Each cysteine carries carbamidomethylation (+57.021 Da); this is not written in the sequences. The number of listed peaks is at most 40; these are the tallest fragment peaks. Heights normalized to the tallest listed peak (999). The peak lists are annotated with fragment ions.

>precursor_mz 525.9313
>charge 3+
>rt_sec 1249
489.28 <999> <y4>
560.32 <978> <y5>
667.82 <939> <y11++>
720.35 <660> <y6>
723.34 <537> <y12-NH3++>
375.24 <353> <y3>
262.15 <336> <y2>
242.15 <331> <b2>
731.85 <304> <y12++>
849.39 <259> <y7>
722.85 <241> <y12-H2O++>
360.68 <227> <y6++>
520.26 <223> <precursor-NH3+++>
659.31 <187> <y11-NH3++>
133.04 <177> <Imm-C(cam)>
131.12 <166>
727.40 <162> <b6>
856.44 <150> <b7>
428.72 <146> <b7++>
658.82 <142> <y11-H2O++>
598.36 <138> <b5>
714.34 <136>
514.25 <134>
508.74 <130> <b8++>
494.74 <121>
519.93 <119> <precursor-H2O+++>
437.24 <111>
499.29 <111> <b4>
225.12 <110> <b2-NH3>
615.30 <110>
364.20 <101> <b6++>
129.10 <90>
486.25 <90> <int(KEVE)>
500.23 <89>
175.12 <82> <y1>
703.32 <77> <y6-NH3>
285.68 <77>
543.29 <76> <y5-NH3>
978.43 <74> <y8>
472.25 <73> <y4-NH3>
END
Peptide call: LQKEVEECANLSR
Match confidence: 99%
PTMs: only the fixed ones; Chemical formula: C64H110N20O24S

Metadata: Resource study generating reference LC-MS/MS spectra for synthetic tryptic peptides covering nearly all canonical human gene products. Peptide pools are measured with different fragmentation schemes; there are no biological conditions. Experimental condition: run type: standard. Fragmentation = HCD. Origin: chemical peptide synthesis.